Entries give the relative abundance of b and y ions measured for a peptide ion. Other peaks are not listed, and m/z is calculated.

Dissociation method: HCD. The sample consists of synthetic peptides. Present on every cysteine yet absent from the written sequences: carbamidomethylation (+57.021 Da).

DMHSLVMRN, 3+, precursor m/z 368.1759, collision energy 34
pic 133.061 / 3 = y1
pic 192.570 / 1 = b3++
pic 210.605 / 1 = y3++
pic 236.086 / 1 = b4++
pic 247.075 / 1 = b2
pic 260.139 / 1 = y4++
pic 289.162 / 15 = y2
pic 384.134 / 23 = b3
pic 420.202 / 100 = y3
pic 428.727 / 3 = y7++
pic 471.166 / 23 = b4
pic 485.733 / 1 = b8++
pic 519.271 / 22 = y4
pic 584.250 / 5 = b5
pic 632.355 / 2 = y5
pic 683.318 / 1 = b6
pic 719.387 / 4 = y6
pic 856.446 / 1 = y7

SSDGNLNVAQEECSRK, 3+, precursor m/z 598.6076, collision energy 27
pic 147.113 / 2 = y1
pic 175.071 / 24 = b2
pic 290.098 / 4 = b3
pic 404.685 / 1 = y6++
pic 461.163 / 2 = b5
pic 468.714 / 2 = y7++
pic 504.232 / 8 = y8++
pic 550.277 / 3 = y4
pic 553.767 / 10 = y9++
pic 574.247 / 2 = b6
pic 610.788 / 38 = y10++
pic 667.330 / 38 = y11++
pic 679.319 / 5 = y5
pic 724.352 / 14 = y12++
pic 752.862 / 51 = y13++
pic 808.362 / 4 = y6
pic 810.376 / 100 = y14++
pic 853.892 / 13 = y15++
pic 936.420 / 6 = y7
pic 1007.457 / 10 = y8

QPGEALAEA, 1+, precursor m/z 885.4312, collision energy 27
pic 219.098 / 14 = y2
pic 403.219 / 32 = y4
pic 412.183 / 21 = b4
pic 483.220 / 68 = b5
pic 596.304 / 100 = b6
pic 660.320 / 31 = y7
pic 667.341 / 85 = b7
pic 757.373 / 54 = y8
pic 796.384 / 96 = b8